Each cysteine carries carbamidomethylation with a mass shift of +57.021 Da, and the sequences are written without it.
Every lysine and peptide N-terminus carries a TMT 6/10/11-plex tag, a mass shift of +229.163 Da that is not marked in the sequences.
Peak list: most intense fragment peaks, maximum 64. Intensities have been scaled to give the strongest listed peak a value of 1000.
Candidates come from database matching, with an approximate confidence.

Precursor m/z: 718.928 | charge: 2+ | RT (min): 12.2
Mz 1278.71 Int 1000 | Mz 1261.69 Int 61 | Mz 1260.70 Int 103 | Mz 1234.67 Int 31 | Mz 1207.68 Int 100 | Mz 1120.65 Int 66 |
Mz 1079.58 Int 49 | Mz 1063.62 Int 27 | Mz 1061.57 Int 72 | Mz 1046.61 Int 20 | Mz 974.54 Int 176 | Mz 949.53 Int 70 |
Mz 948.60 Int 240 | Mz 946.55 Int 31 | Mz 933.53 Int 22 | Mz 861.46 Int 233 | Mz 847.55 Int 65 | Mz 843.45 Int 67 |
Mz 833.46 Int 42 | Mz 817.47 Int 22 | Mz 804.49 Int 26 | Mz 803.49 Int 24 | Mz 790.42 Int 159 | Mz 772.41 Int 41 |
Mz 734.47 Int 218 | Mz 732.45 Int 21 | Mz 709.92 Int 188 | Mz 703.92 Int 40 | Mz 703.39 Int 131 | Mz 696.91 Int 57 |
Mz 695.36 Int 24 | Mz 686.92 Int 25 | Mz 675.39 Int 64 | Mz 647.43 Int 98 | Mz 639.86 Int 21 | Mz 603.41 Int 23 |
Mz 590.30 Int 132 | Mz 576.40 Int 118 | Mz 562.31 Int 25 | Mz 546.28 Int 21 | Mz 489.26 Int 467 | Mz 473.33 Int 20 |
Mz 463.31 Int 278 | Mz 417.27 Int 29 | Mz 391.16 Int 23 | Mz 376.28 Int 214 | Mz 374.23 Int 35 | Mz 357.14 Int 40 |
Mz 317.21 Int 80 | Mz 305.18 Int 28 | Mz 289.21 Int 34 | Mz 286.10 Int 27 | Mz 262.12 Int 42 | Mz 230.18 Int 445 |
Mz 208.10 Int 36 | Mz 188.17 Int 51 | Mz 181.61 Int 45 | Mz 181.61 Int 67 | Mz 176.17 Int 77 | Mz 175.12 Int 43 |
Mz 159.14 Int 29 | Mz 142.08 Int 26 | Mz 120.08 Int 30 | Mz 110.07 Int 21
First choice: SGDTLSAISK
Certainty: 0.99
Chemical formula: C56[13C]8H111N13[15N]2O21
Bonds covered: 9 of 9
Protein match: Potassium binding protein Kbp (kbp, P0ADE6)
Measured neutral mass: 1435.841 Da
Residues whose order the peaks leave open: none
Marked peaks: b3 at 489.26, y2 at 463.31, y7 at 948.60, b7 at 861.46, y5 at 734.47, y1 at 376.28, p-H2O²⁺ at 709.92, b8 at 974.54, b6 at 790.42, b4 at 590.30, b5 at 703.39, y3 at 576.40, y4 at 647.43, b1 at 317.21, b9 at 1061.57, b7-H2O at 843.45, y9 at 1120.65, y6 at 847.55, a5 at 675.39, a7 at 833.46, b6-H2O at 772.41, b2 at 374.23, a1 at 289.21, a8 at 946.55, y8 at 1063.62, a4 at 562.31, y8-NH3 at 1046.61

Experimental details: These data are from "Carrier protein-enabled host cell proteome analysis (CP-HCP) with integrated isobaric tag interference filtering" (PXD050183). The sample analysed here came from Escherichia coli. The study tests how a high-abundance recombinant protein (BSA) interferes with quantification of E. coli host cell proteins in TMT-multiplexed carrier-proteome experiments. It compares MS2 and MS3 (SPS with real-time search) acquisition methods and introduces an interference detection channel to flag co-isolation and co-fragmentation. The enzyme used for digestion was trypsin. The fragmentation method was HCD, and the measurements were made on Orbitrap Fusion.